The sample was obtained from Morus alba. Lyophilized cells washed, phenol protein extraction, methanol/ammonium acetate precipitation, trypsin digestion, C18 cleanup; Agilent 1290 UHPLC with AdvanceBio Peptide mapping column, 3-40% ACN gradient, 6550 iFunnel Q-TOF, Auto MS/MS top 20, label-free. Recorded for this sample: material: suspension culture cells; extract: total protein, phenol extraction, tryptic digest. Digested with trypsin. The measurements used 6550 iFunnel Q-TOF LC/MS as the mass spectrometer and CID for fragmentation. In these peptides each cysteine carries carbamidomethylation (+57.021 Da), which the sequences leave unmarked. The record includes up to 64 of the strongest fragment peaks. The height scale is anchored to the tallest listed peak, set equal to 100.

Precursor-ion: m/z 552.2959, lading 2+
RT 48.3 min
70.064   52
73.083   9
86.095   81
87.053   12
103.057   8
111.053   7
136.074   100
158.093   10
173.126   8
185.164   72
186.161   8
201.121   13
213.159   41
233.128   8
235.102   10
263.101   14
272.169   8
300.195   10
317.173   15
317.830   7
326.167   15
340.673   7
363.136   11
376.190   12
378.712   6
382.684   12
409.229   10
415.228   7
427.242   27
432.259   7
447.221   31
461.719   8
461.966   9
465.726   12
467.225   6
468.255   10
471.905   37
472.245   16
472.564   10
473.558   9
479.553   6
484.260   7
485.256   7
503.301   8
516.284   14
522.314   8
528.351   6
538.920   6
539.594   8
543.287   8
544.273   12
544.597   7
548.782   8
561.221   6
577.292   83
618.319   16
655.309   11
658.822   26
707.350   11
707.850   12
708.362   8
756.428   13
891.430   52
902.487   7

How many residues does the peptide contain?
Residues: 10.

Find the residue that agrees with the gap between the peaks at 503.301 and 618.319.
The peaks are 115.018 apart, matching aspartate (D) with residue mass 115.027.

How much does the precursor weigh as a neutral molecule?
1102.577 Da; that is (m/z − 1.00728) times 2.

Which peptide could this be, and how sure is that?
#1 LVSWDAVSAR: almost certain, 99%

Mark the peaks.
ion	m/z
immonium L/I	86.095
a2+	185.164
y8+	891.430
b2+	213.159
y6+	618.319
b3+	300.195
y1-NH3+	158.093
b4-H2O+	468.255
p-H2O++	543.287
y5+	503.301
y4+	432.259
y4-NH3+	415.228